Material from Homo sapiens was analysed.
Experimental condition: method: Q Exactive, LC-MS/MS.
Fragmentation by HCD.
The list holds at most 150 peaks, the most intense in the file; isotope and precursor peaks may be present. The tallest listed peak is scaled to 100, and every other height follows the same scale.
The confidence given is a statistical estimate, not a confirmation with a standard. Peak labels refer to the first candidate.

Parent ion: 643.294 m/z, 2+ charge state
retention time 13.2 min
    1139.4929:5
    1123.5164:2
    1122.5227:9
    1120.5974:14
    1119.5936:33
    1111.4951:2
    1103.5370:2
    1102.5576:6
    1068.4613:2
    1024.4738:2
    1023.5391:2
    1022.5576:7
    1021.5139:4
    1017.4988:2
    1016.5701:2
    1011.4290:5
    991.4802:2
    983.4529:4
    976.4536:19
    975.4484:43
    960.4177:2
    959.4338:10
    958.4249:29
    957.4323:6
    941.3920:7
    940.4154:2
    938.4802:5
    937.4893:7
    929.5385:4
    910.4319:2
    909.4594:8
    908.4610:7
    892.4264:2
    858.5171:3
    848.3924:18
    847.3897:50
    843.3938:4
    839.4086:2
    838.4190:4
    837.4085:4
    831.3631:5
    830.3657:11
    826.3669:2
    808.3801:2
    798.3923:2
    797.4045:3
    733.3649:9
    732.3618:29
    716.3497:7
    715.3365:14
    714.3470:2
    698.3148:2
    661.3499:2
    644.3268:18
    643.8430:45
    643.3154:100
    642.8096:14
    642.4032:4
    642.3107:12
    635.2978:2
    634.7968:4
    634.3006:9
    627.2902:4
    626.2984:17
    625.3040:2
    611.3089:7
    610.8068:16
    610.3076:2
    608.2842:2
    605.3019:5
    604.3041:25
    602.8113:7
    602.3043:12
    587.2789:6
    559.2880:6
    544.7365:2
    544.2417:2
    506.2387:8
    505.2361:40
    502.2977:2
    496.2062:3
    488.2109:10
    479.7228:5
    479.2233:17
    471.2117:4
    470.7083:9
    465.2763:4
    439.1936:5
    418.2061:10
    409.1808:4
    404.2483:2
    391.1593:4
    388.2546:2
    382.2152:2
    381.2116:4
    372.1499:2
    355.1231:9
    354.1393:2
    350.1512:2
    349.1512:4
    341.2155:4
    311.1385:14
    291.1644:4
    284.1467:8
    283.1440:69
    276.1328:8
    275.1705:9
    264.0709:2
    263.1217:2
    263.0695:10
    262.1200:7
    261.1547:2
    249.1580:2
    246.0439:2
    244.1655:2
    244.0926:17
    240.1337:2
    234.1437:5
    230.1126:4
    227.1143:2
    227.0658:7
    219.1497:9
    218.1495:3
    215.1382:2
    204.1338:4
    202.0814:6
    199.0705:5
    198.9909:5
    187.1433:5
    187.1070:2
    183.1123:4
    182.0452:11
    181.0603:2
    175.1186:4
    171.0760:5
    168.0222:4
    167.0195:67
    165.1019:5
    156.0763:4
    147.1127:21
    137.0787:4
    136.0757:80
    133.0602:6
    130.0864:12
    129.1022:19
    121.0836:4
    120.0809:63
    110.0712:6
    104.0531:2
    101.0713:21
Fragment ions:
  101.07 imm(Q)
  120.08 imm(F)
  121.08 imm(F) isotope
  133.06 y1
  136.08 imm(Y)
  137.08 imm(Y) isotope
  187.11 internal VS
  244.09 y2-H2O
  276.13 internal FQ
  283.14 a2
  284.15 a2 isotope
  311.14 b2
  372.15 internal QDQ
  391.16 internal FQD
  418.21 y3
  439.19 b3
  479.22 y8-H2O^2
  479.72 y8-H2O^2 isotope
  488.21 y4-NH3
  505.24 y4
  506.24 y4 isotope
  587.28 y5-NH3
  604.30 y5
  605.30 y5 isotope
  714.35 y6-H2O
  715.34 y6-NH3
  732.36 y6
  733.36 y6 isotope
  830.37 y7-NH3
  831.36 y7-NH3 isotope
  847.39 y7
  848.39 y7 isotope
  957.43 y8-H2O
  958.42 y8-NH3
  959.43 y8-NH3 isotope
  975.45 y8
  976.45 y8 isotope
  1024.47 b8
  1122.52 y9
  1123.52 y9 isotope
Peptide call: YFQDQVSREN
ID confidence: very strong, 99%
Lower-ranked matches: none
Calculated mass: 1284.5735 Da
Intensity explained: 47%
Bond coverage: 9 of 9
From protein: Apolipoprotein L2 (APOL2, Q9BQE5)
Position in protein: 15-24
Taxon: Homo sapiens
Residues the ladder does not order: none